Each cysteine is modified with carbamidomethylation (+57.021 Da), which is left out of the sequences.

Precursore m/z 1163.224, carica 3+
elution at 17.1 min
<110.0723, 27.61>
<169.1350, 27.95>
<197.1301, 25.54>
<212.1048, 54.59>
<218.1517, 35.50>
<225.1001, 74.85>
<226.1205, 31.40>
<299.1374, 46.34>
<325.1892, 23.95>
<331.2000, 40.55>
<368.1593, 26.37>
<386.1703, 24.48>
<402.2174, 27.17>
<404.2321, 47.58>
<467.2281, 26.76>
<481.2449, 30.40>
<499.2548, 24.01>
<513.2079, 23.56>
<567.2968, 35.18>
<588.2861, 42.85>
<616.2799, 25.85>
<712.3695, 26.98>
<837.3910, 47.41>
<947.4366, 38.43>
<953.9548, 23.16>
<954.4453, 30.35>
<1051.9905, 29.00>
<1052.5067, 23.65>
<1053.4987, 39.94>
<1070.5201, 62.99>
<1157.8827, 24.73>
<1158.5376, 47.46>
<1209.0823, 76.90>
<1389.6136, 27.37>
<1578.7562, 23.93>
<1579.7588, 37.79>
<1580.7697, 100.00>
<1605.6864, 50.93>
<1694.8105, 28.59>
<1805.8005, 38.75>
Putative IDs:
- VPNSSLNQTEPQVSSSHNPTSTEEQQLYWAK as its M+1 isotope	probable, 85%
- something else	outside chance, 15%
Molecular formula: C149H228N42O55
Cleavages seen: 8 of 30
Observed mass: 3486.650 Da (M+1 peak)
Order not shown by the fragments: V1-P2, N3-N7, Q8-E10, P11-H17, P19-L27, A30-K31
Fragment assignments:
218.1517: y2
404.2321: y3
567.2968: y4
1580.7697: y13
1694.8105: y14
1209.0823: y21++
197.1301: b2
712.3695: b7
1070.5201: b10
953.9548: b18++
1579.7588: y28-H2O++
467.2281: b5-H2O
1052.5067: b10-H2O
1053.4987: b10-NH3
169.1350: a2
212.1048: int. PN
225.1001: int. SH
226.1205: int. PQ
299.1374: int. PNS
325.1892: int. PQV
368.1593: int. EQQ-H2O
386.1703: int. EQQ
499.2548: int. EQQL
110.0723: imm. H

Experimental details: The origin of the sample is Sus scrofa domesticus. Porcine IPEC-J2 cells overexpressing Flag-tagged BIRC6-236aa were infected with the virus. Lysates were immunoprecipitated with anti-Flag or control IgG in two replicates to identify interacting proteins, and one run analysed BIRC6-236aa peptides. Experimental condition: strain: IPEC-J2; material: cells; genotype: overexpression of Flag-BIRC6-236aa; treatment: TGEV infection; dose: 1 MOI; time: 12 h after infection. Proteins were cut into peptides with trypsin. MS2 spectra: HCD, acquired on Orbitrap Fusion Lumos.